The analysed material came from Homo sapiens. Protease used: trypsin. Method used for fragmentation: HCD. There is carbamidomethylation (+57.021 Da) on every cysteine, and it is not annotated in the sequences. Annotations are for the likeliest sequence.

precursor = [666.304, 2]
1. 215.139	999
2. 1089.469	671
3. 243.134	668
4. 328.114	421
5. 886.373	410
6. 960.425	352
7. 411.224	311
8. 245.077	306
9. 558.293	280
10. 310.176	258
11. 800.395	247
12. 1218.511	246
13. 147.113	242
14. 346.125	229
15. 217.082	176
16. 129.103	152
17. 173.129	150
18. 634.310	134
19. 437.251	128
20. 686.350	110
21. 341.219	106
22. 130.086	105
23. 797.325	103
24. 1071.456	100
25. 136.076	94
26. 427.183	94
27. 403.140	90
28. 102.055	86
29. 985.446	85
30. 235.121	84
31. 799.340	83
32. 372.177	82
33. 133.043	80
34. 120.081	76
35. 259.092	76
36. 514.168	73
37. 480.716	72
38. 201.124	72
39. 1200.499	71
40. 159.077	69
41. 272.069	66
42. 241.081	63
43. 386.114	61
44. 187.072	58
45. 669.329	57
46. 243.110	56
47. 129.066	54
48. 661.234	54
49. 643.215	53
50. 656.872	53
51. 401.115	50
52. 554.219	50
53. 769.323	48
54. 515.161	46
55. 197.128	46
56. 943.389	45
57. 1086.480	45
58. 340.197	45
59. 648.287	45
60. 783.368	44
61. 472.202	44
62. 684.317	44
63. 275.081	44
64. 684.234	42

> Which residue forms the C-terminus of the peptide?
Lysine, written K.

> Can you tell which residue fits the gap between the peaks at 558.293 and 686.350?
The residue mass of glutamine (Q) is 128.059, which matches the gap of 128.057.

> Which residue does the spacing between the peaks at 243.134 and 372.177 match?
The gap is 129.043, which matches glutamate (E), residue mass 129.043.

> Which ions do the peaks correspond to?
m/z 147.113: y1
m/z 310.176: y2
m/z 411.224: y3
m/z 558.293: y4
m/z 686.350: y5
m/z 800.395: y6
m/z 960.425: y7
m/z 480.716: y7(2+)
m/z 1089.469: y8
m/z 1218.511: y9
m/z 243.134: b2
m/z 372.177: b3
m/z 129.103: y1-18
m/z 130.086: y1-17
m/z 669.329: y5-17
m/z 783.368: y6-17
m/z 472.202: y7-17(2+)
m/z 1071.456: y8-18
m/z 1200.499: y9-18
m/z 215.139: a2
m/z 241.081: internal EE-18
m/z 243.110: internal NQ
m/z 259.092: internal EE
m/z 275.081: internal CN
m/z 403.140: internal CNQ
m/z 102.055: imm E
m/z 120.081: imm F
m/z 133.043: imm C(cam)
m/z 136.076: imm Y

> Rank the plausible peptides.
{"IEECNQFTYK": "high, 99%"}

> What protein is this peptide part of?
Patatin-like phospholipase domain-containing protein 4 (PNPLA4, P41247), residues 59 to 68.

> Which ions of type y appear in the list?
y1, y2, y3, y4, y5, y6, y7, y8 and y9.